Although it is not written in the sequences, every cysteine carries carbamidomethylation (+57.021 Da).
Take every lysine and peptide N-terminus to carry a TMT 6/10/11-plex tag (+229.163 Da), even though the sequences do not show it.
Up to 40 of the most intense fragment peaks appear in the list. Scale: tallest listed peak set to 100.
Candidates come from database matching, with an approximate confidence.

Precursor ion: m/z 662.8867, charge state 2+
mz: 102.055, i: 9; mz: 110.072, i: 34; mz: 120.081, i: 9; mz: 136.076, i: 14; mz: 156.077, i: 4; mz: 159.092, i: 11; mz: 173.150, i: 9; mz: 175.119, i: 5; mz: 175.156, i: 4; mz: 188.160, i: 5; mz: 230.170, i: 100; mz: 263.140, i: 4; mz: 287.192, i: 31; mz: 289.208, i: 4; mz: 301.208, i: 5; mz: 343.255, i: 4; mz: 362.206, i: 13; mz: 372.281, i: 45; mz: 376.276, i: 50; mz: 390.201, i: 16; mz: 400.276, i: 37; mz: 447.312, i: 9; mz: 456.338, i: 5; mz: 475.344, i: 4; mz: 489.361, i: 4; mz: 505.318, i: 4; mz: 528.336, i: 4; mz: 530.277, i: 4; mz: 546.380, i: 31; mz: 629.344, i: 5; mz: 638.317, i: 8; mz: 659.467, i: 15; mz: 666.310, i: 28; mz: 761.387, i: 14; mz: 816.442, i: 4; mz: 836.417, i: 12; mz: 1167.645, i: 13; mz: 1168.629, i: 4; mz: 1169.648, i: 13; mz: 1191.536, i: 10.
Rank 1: CFELGLK - 0.98
Modified residues: only the fixed ones
Molecular formula: C55[13C]8H103N11[15N]2O15S
Calculated mass: 1323.7626 Da
Precursor mass error: -2.9 ppm
Bonds covered: 5 of 6
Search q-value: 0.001
Protein match: Complement component C9 (c9, B8A565)
Position in protein: 453-459
Peak assignments: y1 at 376.276; y2 at 489.361; y3 at 546.380; y4 at 659.467; b1 at 390.201; b3 at 666.310; b5 at 836.417; b4-18 at 761.387; a1 at 362.206; a3 at 638.317; immonium E at 102.055; immonium F at 120.081; cleaved tag at 230.170

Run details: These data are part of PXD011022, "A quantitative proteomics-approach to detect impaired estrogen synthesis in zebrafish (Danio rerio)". Species of origin: Danio rerio. Recorded for this sample: material: testis; time: 21 days exposure. Proteins were subjected to digestion with trypsin. The instrument in this experiment was Q Exactive.